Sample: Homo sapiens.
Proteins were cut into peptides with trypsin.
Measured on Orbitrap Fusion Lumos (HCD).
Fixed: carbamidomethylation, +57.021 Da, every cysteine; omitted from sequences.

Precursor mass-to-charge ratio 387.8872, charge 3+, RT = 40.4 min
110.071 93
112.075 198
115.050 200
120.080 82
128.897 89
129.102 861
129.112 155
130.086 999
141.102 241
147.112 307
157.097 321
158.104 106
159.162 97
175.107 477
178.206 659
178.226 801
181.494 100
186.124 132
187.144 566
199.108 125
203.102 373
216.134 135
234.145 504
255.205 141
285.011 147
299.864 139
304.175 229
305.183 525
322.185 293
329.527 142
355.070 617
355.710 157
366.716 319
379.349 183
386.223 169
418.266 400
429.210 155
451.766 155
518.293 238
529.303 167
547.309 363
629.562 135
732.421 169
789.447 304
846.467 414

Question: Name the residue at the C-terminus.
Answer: K, that is, lysine.

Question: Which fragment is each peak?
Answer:
m/z 130.086: y1-NH3
m/z 129.102: y1-H2O
m/z 305.183: y3
m/z 234.145: y2
m/z 175.107: a2
m/z 846.467: y7
m/z 418.266: y4
m/z 203.102: b2
m/z 547.309: y5
m/z 147.112: y1
m/z 789.447: y6
m/z 386.223: y6-H2O(2+)
m/z 529.303: y5-H2O
m/z 429.210: internal GK[GG]E
m/z 216.134: y2-H2O

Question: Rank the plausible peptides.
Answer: TTLGK[GG]ELASK
Confidence: 0.99

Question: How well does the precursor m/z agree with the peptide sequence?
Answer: The deviation from the calculated m/z of 387.8873 is -0.3 ppm.

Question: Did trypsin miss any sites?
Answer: Missed cleavages: none.

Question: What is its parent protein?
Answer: Adenylate kinase isoenzyme 6 (AK6, Q9Y3D8), residues 17 to 26.